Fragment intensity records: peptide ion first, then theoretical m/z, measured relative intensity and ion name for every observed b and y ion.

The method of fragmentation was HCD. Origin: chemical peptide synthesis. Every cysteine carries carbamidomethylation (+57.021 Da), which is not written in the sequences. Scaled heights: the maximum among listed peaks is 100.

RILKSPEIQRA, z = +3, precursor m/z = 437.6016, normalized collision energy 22
244.153|2% y4^2
246.156|2% y2
256.189|2% b4^2
270.192|2% b2
299.705|15% b5^2
348.232|7% b6^2
357.201|100% y6^2
374.215|20% y3
383.277|1% b3
400.717|25% y7^2
412.753|32% b7^2
464.764|1% y8^2
469.295|10% b8^2
487.299|38% y4
511.371|31% b4
521.306|2% y9^2
598.404|23% b5
616.341|15% y5
713.394|13% y6
800.426|2% y7
824.499|1% b7

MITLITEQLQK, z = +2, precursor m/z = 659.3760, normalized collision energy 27
147.113|20% y1
245.132|42% b2
346.180|36% b3
459.264|18% b4
673.395|28% b6
746.404|88% y6
859.488|82% y7
972.572|26% y8
1073.620|100% y9

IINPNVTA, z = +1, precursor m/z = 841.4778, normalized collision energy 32
191.103|7% y2
227.175|28% b2
341.218|46% b3
404.214|5% y4
438.271|7% b4
501.267|100% y5
552.314|16% b5
615.310|15% y6
651.382|29% b6

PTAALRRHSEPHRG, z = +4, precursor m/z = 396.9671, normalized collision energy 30
233.630|2% y4^2
373.872|1% b10^3
439.241|2% y11^3
462.920|20% y12^3
466.252|10% y4
496.603|100% y13^3
560.305|1% b10^2
682.327|2% y6

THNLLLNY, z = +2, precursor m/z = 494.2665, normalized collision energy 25
182.081|51% y1
239.114|8% b2
290.166|7% b5^2
296.124|41% y2
346.708|5% b6^2
353.157|8% b3
403.730|2% b7^2
409.208|6% y3
466.241|39% b4
579.325|100% b5
692.409|57% b6
806.452|35% b7

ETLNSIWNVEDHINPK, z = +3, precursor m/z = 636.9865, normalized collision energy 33
147.113|11% y1
231.098|23% b2
244.166|76% y2
304.679|5% y5^2
344.182|2% b3
358.208|44% y3
362.193|5% y6^2
426.714|3% y7^2
458.225|2% b4
471.293|14% y4
476.248|14% y8^2
533.270|29% y9^2
608.352|34% y5
626.309|100% y10^2
682.852|19% y11^2
723.378|29% y6
726.367|26% y12^2
783.389|24% y13^2
839.931|7% y14^2
844.420|3% b7
852.421|72% y7
951.489|47% y8
1065.532|64% y9
1251.612|51% y10
1364.696|4% y11

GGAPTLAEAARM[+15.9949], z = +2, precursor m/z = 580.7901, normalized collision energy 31
166.053|10% y1
186.087|4% b3
283.140|3% b4
322.154|5% y2
384.188|5% b5
389.200|1% y7^2
393.191|7% y3
464.229|16% y4
488.250|100% y9^2
497.272|7% b6
498.267|2% b11^2
523.769|5% y10^2
568.309|3% b7
593.271|31% y5
664.308|59% y6
768.389|1% b9
777.392|31% y7
878.440|21% y8
975.493|13% y9
995.527|3% b11

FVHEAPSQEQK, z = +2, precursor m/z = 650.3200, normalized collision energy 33
147.113|34% y1
275.171|13% y2
384.203|47% b3
404.214|5% y3
513.246|23% b4
527.252|100% y9^2
576.786|6% y10^2
584.283|28% b5
619.305|7% y5
716.357|59% y6
787.394|59% y7
916.437|51% y8
1025.469|11% b9
1053.496|20% y9